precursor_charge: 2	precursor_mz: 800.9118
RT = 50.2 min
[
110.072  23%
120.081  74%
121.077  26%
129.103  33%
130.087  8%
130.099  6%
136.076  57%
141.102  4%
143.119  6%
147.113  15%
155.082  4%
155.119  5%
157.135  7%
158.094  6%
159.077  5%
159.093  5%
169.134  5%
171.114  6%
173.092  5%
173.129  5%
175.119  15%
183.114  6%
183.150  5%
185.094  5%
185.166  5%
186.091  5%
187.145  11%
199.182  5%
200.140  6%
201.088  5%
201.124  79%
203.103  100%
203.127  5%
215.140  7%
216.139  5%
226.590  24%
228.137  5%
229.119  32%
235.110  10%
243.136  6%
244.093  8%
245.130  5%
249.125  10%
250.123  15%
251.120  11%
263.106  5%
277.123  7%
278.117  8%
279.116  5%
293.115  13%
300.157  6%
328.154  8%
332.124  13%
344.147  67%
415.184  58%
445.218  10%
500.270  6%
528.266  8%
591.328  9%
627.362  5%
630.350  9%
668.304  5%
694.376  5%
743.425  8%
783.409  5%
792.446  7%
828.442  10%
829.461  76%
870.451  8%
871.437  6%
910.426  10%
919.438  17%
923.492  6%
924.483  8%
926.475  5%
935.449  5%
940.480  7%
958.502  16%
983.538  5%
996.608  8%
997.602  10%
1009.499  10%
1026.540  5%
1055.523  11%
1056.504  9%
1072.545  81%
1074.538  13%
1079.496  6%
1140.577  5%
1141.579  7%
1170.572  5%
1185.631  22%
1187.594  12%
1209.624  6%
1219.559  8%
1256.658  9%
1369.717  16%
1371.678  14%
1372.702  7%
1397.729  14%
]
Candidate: YEVTVVEIYDQSR - 70%
Fragment annotation: 136.08: immonium Y; 158.09: y1-NH3; 175.12: y1; 245.13: y2-NH3; 293.12: b2; 668.30: y5; 910.43: y7; 1009.50: y8; 1209.62: y10

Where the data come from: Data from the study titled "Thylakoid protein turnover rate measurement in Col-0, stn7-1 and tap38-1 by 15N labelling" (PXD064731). The sample was obtained from Arabidopsis thaliana. Enzyme: trypsin. Fragment spectra were generated by HCD and measured on Orbitrap Exploris 240.